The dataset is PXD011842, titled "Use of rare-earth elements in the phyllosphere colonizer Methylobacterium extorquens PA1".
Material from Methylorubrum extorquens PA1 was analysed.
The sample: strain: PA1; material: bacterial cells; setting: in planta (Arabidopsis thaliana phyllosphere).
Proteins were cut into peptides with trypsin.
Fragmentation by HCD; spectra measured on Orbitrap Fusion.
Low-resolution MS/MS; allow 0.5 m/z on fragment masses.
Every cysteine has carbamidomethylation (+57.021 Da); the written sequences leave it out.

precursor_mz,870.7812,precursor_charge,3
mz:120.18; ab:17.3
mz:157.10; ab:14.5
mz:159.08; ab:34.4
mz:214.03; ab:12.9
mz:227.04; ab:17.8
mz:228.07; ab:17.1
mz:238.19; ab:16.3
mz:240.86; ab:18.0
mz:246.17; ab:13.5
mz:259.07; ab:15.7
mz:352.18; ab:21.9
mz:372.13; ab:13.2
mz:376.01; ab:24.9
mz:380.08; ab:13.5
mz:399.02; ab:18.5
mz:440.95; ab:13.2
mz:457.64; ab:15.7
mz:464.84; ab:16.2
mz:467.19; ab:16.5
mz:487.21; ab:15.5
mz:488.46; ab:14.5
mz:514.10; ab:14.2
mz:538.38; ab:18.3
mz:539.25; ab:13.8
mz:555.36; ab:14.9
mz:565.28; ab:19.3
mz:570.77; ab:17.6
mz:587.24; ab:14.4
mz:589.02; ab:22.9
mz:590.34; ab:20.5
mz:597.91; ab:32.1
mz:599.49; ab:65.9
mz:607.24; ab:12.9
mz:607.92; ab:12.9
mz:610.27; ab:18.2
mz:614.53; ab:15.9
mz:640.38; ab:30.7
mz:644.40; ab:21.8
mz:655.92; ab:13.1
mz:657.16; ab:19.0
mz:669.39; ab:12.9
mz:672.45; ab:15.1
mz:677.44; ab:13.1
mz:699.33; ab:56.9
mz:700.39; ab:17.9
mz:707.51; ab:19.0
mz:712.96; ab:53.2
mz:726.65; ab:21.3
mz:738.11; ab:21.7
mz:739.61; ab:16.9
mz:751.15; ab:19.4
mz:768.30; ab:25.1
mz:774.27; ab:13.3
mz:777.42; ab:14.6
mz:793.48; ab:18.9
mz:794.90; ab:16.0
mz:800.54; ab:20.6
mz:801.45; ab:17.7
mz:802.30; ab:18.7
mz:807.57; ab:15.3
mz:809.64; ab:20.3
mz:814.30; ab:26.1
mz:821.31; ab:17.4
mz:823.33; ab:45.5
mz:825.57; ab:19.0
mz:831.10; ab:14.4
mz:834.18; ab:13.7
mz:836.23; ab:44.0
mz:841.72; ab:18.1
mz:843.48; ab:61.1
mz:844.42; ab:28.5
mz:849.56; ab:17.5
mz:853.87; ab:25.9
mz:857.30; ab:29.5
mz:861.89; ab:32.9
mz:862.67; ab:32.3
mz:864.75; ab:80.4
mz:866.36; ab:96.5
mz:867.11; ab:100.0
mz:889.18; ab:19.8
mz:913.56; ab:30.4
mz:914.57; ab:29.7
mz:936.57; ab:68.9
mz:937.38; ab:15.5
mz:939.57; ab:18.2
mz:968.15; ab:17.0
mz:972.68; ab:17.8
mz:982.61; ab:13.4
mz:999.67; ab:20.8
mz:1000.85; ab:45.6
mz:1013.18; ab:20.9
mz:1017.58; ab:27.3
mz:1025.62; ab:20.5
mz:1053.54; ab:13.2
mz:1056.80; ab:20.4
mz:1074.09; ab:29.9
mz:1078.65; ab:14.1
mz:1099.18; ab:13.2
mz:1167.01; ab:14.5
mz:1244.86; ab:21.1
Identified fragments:
246.17  y2 +AR
487.21  y4 +QI
699.33  y6 +PD
800.54  y7 +T
1000.85  y9 +SL
707.51  y13(2+)
599.49  b10(2+)
712.96  b13(2+) +AVG
982.61  y9-H2O
640.38  b5-NH3
259.07  a2
849.56  y16(2+) or b15(2+)
864.75  prec-H2O(3+)
159.08  W immonium
700.39  y6 isotope
Suggested sequence: (carb)-NEEQLKQNLGAVGWSLTPDQIAR
ID confidence: likely
Close rivals: -